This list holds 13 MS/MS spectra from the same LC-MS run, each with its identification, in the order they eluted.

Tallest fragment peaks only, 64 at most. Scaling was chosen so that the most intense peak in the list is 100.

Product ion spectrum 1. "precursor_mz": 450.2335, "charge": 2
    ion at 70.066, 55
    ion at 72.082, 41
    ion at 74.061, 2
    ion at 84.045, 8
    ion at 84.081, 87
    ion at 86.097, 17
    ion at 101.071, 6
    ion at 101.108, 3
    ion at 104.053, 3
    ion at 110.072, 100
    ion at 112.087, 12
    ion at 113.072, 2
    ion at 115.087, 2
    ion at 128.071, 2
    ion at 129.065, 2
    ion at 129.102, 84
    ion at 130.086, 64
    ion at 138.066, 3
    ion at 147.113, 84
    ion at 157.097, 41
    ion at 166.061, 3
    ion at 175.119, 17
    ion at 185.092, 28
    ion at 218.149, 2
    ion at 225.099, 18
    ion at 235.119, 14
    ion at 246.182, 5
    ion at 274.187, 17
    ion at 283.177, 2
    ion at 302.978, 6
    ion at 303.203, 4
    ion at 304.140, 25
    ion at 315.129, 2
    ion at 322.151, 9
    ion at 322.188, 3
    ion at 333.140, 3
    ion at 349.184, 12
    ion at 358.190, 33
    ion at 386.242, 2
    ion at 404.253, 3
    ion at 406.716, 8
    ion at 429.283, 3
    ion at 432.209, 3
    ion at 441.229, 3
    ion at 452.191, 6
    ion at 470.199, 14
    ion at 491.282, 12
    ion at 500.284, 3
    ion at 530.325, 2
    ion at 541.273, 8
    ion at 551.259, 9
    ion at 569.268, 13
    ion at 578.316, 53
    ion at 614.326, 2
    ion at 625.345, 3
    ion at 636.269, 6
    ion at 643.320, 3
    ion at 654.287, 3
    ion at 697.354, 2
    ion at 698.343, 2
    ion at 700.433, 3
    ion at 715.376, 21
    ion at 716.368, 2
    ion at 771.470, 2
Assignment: SPHSSTGVK 0.99
Molecular formula: C37H62N12O14; Calculated monoisotopic mass: 898.4508 Da; Precursor error: +1.8 ppm; Share of listed intensity explained: 82%
Ion assignments:
70.066,imm. P
72.082,imm. V
74.061,imm. T
84.081,imm. K-NH3
101.108,imm. K
110.072,imm. H
129.102,y1-H2O
130.086,y1-NH3
147.113,y1
157.097,a2
185.092,b2
225.099,internal HS
235.119,internal PH
246.182,y2
303.203,y3
304.140,b3-H2O
322.151,b3
333.140,internal SSTG
349.184,y7-H2O 2+
358.190,y7 2+
386.242,y4-H2O
404.253,y4
406.716,y8 2+
441.229,parent-H2O 2+
491.282,y5
578.316,y6
636.269,b7-H2O
654.287,b7
698.343,y7-NH3
715.376,y7

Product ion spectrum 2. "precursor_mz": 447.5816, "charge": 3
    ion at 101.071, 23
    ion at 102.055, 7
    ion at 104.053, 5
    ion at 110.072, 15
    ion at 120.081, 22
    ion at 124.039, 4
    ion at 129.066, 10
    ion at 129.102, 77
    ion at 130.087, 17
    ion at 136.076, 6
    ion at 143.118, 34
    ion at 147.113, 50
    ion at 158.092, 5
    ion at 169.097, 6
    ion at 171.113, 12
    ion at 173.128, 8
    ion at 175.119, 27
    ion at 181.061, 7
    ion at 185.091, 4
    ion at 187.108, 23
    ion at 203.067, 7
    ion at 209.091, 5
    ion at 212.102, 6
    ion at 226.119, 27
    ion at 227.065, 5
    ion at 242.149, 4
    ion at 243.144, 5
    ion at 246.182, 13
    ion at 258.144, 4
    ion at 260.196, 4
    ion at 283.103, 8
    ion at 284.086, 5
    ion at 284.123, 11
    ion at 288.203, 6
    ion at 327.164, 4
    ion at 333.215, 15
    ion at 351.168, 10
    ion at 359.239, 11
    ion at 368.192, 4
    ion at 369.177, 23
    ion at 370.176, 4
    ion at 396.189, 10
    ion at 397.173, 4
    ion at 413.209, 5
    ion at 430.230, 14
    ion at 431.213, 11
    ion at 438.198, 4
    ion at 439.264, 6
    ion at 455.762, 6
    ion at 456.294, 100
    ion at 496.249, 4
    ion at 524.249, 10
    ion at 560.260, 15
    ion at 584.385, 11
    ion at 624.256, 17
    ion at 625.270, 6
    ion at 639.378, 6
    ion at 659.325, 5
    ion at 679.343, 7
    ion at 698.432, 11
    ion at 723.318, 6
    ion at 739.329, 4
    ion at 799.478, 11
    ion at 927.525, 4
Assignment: QN(+0.98)GIQTNKPALR 0.99
Molecular formula: C56H97N19O19; Calculated monoisotopic mass: 1339.7208 Da; Precursor error: +1.6 ppm; Share of listed intensity explained: 32%
Ion assignments:
101.071,a1
158.092,y1-NH3
175.119,y1
227.065,b2-NH3
283.103,b3-H2O
284.086,b3-NH3
288.203,y2
359.239,y3
396.189,b4-H2O
397.173,b4-NH3
439.264,y4-NH3
455.762,y8-NH3 2+
456.294,y4
524.249,b5-H2O
584.385,y5
698.432,y6
739.329,b7-H2O
799.478,y7
927.525,y8

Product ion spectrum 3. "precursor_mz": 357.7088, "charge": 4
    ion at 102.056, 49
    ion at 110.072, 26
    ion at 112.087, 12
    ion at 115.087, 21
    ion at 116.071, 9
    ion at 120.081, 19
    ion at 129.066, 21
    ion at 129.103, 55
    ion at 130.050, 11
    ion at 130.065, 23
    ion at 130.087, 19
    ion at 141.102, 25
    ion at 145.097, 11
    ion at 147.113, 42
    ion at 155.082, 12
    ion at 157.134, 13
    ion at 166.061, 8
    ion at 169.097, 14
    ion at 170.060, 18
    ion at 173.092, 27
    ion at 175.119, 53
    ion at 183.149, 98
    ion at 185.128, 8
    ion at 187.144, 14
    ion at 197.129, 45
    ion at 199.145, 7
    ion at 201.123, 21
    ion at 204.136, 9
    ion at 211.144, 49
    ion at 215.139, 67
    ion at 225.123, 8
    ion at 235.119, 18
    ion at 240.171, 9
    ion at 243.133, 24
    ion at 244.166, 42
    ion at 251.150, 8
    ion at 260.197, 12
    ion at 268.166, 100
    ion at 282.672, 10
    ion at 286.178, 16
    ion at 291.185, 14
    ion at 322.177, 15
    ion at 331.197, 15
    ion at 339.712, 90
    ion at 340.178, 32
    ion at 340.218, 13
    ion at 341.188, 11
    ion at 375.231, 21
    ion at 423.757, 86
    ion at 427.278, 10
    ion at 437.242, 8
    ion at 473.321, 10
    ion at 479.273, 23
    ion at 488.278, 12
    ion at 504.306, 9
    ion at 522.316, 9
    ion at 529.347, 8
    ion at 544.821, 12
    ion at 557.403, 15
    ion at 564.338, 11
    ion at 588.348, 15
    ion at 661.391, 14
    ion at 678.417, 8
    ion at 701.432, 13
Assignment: EIPIEPAPHLRR 0.99
Molecular formula: C64H106N20O17; Calculated monoisotopic mass: 1426.8045 Da; Precursor error: +1.1 ppm; Share of listed intensity explained: 39%
Ion assignments:
102.056,a1
110.072,imm. H
112.087,imm. R-NH3
175.119,y1
215.139,a2
225.123,b2-H2O
243.133,b2
282.672,y4-NH3 2+
291.185,y4 2+
322.177,b3-H2O
331.197,y5-NH3 2+
339.712,y5 2+
375.231,y6 2+
423.757,y7 2+
427.278,y3-NH3
437.242,internal PIEP
479.273,y8-H2O 2+
488.278,y8 2+
504.306,internal PHLR
544.821,y9 2+
564.338,y4-NH3
661.391,y5-NH3
678.417,y5

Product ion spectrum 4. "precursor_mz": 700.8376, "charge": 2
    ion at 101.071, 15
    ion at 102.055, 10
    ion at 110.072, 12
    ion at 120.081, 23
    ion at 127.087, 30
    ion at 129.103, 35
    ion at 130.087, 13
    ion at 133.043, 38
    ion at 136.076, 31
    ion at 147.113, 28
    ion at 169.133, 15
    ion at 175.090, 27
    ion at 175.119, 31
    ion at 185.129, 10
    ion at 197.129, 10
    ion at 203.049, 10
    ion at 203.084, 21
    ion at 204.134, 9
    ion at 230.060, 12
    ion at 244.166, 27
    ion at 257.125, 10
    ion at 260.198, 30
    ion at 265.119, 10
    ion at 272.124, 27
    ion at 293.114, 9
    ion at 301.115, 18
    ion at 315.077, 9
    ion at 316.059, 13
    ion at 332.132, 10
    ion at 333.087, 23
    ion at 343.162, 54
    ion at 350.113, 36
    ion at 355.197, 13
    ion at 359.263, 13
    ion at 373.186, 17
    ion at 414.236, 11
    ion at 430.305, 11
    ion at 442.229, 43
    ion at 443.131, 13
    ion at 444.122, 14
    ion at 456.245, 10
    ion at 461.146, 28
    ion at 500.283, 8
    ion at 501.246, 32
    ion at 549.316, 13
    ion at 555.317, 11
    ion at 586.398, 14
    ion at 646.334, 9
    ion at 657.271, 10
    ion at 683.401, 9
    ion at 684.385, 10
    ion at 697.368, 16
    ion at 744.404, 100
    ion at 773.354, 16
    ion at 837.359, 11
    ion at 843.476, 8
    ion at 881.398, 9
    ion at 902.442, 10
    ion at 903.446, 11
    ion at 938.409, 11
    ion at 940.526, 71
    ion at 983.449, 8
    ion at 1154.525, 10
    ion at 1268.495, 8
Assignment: C(+57.02)N(+0.98)GQPVPFQQPK 0.99
Molecular formula: C61H93N17O19S; Calculated monoisotopic mass: 1399.6554 Da; Precursor error: +3.7 ppm; Share of listed intensity explained: 46%
Ion assignments:
101.071,imm. Q
120.081,imm. F
129.103,y1-H2O
130.087,y1-NH3
133.043,a1
147.113,y1
244.166,y2
301.115,internal N(+0.98)GQ
315.077,b3-H2O
316.059,b3-NH3
333.087,b3
355.197,y3-NH3
373.186,internal PFQ
443.131,b4-H2O
444.122,b4-NH3
461.146,b4
500.283,y4
501.246,internal PFQQ
657.271,b6
697.368,internal PVPFQQ
744.404,y6
843.476,y7
940.526,y8

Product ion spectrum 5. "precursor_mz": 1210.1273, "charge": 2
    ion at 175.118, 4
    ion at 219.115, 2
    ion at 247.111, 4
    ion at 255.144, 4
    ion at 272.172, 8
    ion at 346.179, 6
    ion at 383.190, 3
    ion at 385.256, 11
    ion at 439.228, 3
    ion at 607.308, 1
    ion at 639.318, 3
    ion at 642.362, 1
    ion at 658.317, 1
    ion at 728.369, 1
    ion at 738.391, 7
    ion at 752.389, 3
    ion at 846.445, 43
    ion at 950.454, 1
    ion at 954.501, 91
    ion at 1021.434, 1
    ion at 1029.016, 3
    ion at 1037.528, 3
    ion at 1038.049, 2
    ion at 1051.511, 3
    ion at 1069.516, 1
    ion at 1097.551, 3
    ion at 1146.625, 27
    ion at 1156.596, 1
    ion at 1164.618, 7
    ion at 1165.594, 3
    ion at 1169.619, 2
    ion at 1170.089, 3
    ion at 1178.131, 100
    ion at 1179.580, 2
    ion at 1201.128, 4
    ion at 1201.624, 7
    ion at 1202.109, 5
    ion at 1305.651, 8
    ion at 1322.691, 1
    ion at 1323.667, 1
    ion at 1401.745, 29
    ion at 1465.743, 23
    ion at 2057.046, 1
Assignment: M(+15.99)VVPGLDGAQIPRDPSQQELPR 0.90
Molecular formula: C103H171N31O34S; Calculated monoisotopic mass: 2418.2325 Da; Precursor error: +3.1 ppm; Share of listed intensity explained: 83%
Ion assignments:
175.118,y1
219.115,a2
247.111,b2
255.144,y2-NH3
272.172,y2
346.179,b3
383.190,internal PGLD
385.256,y3
642.362,y5
728.369,b7
846.445,y15 2+
954.501,y8
1029.016,y19-NH3 2+
1037.528,y19 2+
1051.511,y9-H2O
1069.516,y9
1097.551,b11
1178.131,parent-CH4SO 2+
1201.128,parent-H2O 2+
1201.624,parent-NH3 2+
1305.651,y11-NH3
1322.691,y11
1401.745,b14-CH4SO
1465.743,b14
2057.046,y19-NH3

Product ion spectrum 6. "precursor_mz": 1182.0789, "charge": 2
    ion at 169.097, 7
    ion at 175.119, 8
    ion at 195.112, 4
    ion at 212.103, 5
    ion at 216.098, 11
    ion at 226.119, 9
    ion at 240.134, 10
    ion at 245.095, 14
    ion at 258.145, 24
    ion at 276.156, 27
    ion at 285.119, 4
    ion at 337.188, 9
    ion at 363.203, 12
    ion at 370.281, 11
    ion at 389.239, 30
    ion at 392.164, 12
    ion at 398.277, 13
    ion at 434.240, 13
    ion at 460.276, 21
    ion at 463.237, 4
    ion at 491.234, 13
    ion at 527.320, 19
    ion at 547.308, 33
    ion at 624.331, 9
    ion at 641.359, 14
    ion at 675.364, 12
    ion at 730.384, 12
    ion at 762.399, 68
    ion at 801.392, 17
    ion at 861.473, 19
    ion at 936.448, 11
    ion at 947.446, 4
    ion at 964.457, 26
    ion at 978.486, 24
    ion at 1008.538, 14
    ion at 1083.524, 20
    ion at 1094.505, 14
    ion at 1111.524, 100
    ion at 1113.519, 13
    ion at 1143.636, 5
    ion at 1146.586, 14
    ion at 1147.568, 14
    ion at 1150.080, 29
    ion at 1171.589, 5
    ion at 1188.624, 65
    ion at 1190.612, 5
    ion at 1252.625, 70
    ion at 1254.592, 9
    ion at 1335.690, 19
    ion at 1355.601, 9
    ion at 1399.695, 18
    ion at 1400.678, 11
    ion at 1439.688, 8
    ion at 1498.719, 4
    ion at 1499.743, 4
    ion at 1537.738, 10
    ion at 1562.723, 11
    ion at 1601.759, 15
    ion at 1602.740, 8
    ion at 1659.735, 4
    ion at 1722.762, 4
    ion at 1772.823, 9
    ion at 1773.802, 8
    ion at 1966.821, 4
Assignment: KLGVENC(+57.02)YFPM(+15.99)FVSQSALEK 0.99
Molecular formula: C106H163N25O32S2; Calculated monoisotopic mass: 2362.1337 Da; Precursor error: +4.0 ppm; Share of listed intensity explained: 73%
Ion assignments:
216.098,internal SQ
245.095,internal PM(+15.99)
258.145,y2-H2O
276.156,y2
370.281,a4
389.239,y3
392.164,internal FPM(+15.99)
398.277,b4
460.276,y4
491.234,internal PM(+15.99)FV
527.320,b5
547.308,y5
624.331,b6-NH3
641.359,b6
675.364,y6
762.399,y7
801.392,b7
861.473,y8
964.457,b8
1008.538,y9
1083.524,a9
1094.505,b9-NH3
1111.524,b9
1150.080,parent-CH4SO 2+
1188.624,y11-CH4SO
1252.625,y11
1335.690,y12-CH4SO
1355.601,b11
1399.695,y12
1601.759,b13
1772.823,y15-CH4SO

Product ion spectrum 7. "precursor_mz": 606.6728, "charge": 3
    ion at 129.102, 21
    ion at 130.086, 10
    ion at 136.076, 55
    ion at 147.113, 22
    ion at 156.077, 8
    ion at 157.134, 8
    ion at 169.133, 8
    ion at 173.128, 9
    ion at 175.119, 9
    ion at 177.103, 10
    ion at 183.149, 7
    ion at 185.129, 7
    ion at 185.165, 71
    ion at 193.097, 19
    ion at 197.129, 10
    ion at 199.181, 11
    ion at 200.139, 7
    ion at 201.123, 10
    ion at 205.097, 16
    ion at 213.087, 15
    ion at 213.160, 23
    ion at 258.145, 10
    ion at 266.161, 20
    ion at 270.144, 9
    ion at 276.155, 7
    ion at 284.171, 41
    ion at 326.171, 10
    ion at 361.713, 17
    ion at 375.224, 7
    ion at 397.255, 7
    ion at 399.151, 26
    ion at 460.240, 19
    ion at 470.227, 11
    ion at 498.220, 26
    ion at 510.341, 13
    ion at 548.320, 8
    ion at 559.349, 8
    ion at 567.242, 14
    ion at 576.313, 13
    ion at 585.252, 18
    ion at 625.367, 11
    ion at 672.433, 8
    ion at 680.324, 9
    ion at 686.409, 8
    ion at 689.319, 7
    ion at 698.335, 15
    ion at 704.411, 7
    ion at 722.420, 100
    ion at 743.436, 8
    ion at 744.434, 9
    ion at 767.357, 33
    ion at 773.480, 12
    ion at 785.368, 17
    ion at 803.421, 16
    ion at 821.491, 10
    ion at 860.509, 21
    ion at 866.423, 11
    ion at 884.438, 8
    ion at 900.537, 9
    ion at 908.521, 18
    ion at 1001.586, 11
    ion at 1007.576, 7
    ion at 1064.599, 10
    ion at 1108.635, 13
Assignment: VLPN(+0.98)GEVSLSVPDLIHK 0.99
Molecular formula: C82H136N20O26; Calculated monoisotopic mass: 1816.9935 Da; Precursor error: +1.7 ppm; Share of listed intensity explained: 50%
Ion assignments:
129.102,y1-H2O
130.086,y1-NH3
147.113,y1
185.165,a2
213.160,b2
266.161,y2-H2O
284.171,y2
326.171,internal LPN(+0.98)
361.713,y6 2+
397.255,y3
399.151,internal PN(+0.98)GE
498.220,internal PN(+0.98)GEV
510.341,y4
576.313,internal PDLIH
585.252,internal PN(+0.98)GEVS
625.367,y5
704.411,y6-H2O
722.420,y6
803.421,y15 2+
821.491,y7
908.521,y8
1108.635,y10

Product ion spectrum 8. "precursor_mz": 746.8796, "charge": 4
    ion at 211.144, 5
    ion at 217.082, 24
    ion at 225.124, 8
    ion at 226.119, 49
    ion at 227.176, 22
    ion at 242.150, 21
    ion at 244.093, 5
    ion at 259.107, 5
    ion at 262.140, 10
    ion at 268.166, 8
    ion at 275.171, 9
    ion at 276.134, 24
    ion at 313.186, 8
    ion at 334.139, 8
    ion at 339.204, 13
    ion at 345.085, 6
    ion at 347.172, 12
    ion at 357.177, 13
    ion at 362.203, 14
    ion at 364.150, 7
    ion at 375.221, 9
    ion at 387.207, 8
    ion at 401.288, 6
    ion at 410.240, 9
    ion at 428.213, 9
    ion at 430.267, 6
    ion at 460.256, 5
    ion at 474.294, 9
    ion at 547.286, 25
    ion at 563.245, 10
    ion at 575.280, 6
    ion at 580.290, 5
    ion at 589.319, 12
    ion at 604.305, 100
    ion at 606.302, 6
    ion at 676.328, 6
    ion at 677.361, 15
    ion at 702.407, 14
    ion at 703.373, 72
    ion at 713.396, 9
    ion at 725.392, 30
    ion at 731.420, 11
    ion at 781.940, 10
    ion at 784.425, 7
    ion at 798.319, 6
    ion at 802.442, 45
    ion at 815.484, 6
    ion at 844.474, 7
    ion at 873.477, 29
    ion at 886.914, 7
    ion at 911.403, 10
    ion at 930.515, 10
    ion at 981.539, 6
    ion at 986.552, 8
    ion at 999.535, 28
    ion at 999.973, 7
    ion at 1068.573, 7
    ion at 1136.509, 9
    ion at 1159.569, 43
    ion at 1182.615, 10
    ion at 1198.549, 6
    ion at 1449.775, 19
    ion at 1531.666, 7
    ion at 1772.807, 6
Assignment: LQDAFSSIGQSC(+57.02)HLDLPQIAVVGGQSAGK via the M+1 peak 0.85
Molecular formula: C128H207N37O43S; Calculated monoisotopic mass: 2982.4869 Da; Share of listed intensity explained: 49%
Ion assignments:
211.144,internal LP
225.124,b2-NH3
226.119,internal PQ
242.150,b2
244.093,internal QD
275.171,y3
313.186,internal QIA
334.139,internal DAF
339.204,internal LPQ
357.177,b3
362.203,y4
410.240,internal PQIA
428.213,b4
547.286,y6
575.280,b5
604.305,y7
703.373,y8
784.425,y9-H2O
802.442,y9
873.477,y10
886.914,b16 2+

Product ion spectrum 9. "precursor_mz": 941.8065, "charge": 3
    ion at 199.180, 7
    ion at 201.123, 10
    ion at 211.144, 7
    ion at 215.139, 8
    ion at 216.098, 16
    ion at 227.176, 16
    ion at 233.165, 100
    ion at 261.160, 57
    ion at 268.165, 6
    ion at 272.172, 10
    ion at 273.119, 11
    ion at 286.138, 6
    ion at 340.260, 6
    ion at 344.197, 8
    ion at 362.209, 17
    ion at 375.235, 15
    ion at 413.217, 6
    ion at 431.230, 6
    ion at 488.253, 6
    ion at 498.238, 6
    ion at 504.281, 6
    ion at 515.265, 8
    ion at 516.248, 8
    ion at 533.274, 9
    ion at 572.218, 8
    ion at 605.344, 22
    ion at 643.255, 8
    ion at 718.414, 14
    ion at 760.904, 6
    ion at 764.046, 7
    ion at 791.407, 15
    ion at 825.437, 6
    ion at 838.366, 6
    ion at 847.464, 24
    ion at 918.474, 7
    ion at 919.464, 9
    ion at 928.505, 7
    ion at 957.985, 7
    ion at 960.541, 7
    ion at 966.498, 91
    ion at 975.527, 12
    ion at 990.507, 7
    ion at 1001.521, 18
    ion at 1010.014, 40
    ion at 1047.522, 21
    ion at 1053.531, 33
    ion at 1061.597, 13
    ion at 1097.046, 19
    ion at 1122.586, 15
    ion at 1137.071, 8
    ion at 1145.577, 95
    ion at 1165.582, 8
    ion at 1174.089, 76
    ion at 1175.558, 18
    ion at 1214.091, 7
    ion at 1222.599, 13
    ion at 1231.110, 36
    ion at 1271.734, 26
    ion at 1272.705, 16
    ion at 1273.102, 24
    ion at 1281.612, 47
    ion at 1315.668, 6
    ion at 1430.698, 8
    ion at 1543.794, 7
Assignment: FLTNGPSSSPGQERELFQETLESLR via the M+1 peak 0.90
Molecular formula: C122H192N34O43; Calculated monoisotopic mass: 2821.3883 Da; Share of listed intensity explained: 73%
Ion assignments:
201.123,internal SL
215.139,internal LT
216.098,internal TN
233.165,a2
261.160,b2
273.119,internal TNG
344.197,b3-H2O
362.209,b3
375.235,y3
488.253,y8 2+
504.281,y4
515.265,b5-H2O
516.248,b5-NH3
533.274,b5
718.414,y6
760.904,y12 2+
825.437,y13 2+
847.464,y7
957.985,y16-NH3 2+
966.498,y16 2+
975.527,y8
1010.014,y17 2+
1053.531,y18 2+
1097.046,y19 2+
1122.586,y9
1137.071,y20-NH3 2+
1145.577,y20 2+
1165.582,y21-NH3 2+
1174.089,y21 2+
1222.599,y22-NH3 2+
1231.110,y22 2+
1273.102,y23-NH3 2+
1281.612,y23 2+

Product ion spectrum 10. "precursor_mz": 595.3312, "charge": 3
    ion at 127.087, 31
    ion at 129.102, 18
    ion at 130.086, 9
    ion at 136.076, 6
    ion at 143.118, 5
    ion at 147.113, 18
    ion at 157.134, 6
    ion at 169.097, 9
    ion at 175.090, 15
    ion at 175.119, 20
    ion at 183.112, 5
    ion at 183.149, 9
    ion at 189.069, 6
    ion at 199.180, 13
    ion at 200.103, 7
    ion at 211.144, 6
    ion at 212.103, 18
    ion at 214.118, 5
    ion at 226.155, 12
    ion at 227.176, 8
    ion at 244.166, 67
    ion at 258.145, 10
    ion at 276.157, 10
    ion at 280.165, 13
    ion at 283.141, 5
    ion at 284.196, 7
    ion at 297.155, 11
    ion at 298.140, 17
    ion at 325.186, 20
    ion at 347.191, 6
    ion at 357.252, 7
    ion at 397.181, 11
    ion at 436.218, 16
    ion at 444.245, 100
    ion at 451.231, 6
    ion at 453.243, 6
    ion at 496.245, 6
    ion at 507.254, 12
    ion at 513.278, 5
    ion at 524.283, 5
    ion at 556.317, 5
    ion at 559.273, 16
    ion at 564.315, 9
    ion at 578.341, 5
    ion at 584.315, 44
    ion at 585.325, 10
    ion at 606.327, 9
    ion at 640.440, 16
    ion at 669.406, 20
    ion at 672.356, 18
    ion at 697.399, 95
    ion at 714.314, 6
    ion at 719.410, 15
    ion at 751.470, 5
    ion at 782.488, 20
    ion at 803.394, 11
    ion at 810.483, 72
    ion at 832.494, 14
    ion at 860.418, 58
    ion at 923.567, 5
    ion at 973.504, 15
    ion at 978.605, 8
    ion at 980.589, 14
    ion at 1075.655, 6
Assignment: NRELAILLGMLDPAEK via the M+1 peak 0.90
Molecular formula: C78H135N21O24S; Calculated monoisotopic mass: 1781.9710 Da; Share of listed intensity explained: 59%
Ion assignments:
129.102,y1-H2O
130.086,y1-NH3
147.113,y1
169.097,internal PA
189.069,internal GM
199.180,internal IL-CO
227.176,internal IL
258.145,y2-H2O
276.157,y2
284.196,internal LLG
298.140,internal PAE
347.191,y3
444.245,y4
513.278,b4
556.317,b10 2+
559.273,y5
584.315,b5
669.406,a6
672.356,y6
697.399,b6
782.488,a7
803.394,y7
810.483,b7
860.418,y8
923.567,b8
973.504,y9
980.589,b9

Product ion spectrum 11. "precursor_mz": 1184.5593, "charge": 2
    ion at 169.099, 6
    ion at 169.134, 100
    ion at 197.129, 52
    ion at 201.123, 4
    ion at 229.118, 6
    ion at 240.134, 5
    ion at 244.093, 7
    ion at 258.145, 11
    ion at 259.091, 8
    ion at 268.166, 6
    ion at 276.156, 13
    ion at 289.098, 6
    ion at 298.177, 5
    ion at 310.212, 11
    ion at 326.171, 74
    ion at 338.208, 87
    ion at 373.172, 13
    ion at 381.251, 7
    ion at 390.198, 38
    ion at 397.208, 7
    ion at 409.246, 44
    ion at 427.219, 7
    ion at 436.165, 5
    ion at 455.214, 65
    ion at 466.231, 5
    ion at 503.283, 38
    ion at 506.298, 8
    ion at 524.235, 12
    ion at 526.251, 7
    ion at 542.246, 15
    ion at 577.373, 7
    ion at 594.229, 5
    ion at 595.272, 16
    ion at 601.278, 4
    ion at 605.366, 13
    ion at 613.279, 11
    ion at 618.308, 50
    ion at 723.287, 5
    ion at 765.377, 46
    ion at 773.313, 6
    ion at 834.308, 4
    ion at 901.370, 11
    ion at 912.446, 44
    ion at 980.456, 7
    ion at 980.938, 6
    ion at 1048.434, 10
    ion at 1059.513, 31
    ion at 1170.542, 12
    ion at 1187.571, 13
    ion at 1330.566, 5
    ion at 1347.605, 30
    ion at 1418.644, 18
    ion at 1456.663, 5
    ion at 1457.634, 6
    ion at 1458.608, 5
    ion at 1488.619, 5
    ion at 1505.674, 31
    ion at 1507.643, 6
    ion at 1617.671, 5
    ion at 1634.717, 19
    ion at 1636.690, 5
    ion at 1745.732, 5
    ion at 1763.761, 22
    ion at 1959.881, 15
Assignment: (-17.03)-QILAPVEESAC(+57.02)QFFFDLNEK 0.99
Molecular formula: C108H158N24O34S; Calculated monoisotopic mass: 2367.1093 Da; Precursor error: -2.2 ppm; Share of listed intensity explained: 78%
Ion assignments:
169.099,internal AP
197.129,a2
201.123,internal VE-CO
229.118,internal VE
244.093,internal NE
258.145,y2-H2O
259.091,internal EE
268.166,internal APV
276.156,y2
289.098,internal C(+57.02)Q
310.212,a3
326.171,internal PVE
338.208,b3
373.172,y3-NH3
381.251,a4
390.198,y3
397.208,internal APVE
409.246,b4
436.165,internal C(+57.02)QF
455.214,internal PVEE
503.283,y4
506.298,b5
542.246,internal PVEES
577.373,a6
601.278,y5-NH3
605.366,b6
613.279,internal PVEESA
618.308,y5
765.377,y6
912.446,y7
1059.513,y8
1170.542,y9-NH3
1187.571,y9
1330.566,y10-NH3
1347.605,y10
1418.644,y11
1505.674,y12
1634.717,y13
1763.761,y14
1959.881,y16

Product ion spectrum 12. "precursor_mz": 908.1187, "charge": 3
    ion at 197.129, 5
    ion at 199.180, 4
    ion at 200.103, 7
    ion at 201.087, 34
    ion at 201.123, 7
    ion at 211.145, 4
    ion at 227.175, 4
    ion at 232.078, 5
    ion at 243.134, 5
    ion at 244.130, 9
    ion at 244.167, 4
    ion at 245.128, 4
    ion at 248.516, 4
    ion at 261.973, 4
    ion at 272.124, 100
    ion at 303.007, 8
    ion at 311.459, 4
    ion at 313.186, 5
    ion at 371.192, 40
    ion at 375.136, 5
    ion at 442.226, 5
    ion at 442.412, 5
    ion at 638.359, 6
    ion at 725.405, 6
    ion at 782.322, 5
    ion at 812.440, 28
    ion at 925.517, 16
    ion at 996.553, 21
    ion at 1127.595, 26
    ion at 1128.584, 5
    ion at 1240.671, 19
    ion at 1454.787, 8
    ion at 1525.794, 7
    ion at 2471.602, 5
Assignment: (+42.01)-SAAVAC(+57.02)VDYFAADVLMAISSGAVVHR 0.90
Molecular formula: C119H188N32O37S2; Calculated monoisotopic mass: 2721.3255 Da; Precursor error: +3.2 ppm; Share of listed intensity explained: 78%
Ion assignments:
201.087,b2
201.123,internal IS
244.130,a3
272.124,b3
313.186,internal AAVA
371.192,b4
442.226,b5
725.405,y7
812.440,y8
925.517,y9
996.553,y10
1127.595,y11
1240.671,y12
1454.787,y14
1525.794,y15

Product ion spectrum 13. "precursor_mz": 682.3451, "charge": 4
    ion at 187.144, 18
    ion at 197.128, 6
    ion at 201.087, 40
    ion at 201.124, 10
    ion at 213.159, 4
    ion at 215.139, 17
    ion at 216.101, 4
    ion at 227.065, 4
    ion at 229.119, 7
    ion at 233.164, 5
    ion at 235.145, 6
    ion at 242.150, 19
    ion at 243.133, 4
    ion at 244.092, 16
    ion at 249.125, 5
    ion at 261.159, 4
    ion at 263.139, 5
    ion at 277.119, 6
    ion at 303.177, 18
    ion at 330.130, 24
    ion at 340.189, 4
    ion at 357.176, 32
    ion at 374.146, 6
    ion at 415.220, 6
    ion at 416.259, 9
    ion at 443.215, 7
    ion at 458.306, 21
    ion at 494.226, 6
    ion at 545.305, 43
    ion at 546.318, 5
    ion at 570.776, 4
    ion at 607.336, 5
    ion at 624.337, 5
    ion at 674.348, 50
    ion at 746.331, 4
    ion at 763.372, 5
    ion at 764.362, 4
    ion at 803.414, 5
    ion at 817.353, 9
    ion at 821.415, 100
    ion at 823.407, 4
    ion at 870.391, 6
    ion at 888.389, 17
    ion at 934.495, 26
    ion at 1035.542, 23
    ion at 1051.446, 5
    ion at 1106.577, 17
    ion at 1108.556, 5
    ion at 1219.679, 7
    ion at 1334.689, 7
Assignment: AEEITSDAAYVIQDLATLFEELQR via the M+1 peak 0.90
Molecular formula: C120H189N29O43; Calculated monoisotopic mass: 2724.3494 Da; Share of listed intensity explained: 88%
Ion assignments:
187.144,internal IT-CO
197.128,internal IT-H2O
201.087,b2
201.124,internal DL-CO
213.159,internal VI
215.139,internal IT
229.119,internal DL
233.164,internal LF-CO
235.145,internal YV-CO
242.150,internal IQ
243.133,internal EI
244.092,internal QD
249.125,internal FE-CO
261.159,internal LF
263.139,internal YV
277.119,internal FE
303.177,y2
330.130,b3
357.176,internal IQD
415.220,a4
416.259,y3
443.215,b4
545.305,y4
674.348,y5
746.331,b7
803.414,y6-H2O
817.353,b8
821.415,y6
870.391,b9-H2O
888.389,b9
934.495,y7
1035.542,y8
1051.446,b10
1106.577,y9
1219.679,y10
1334.689,y11

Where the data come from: The sample originates from Homo sapiens. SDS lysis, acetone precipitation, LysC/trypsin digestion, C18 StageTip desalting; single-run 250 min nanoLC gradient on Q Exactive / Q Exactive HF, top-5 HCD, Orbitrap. The digest was prepared with trypsin. Which fragmentation method? HCD.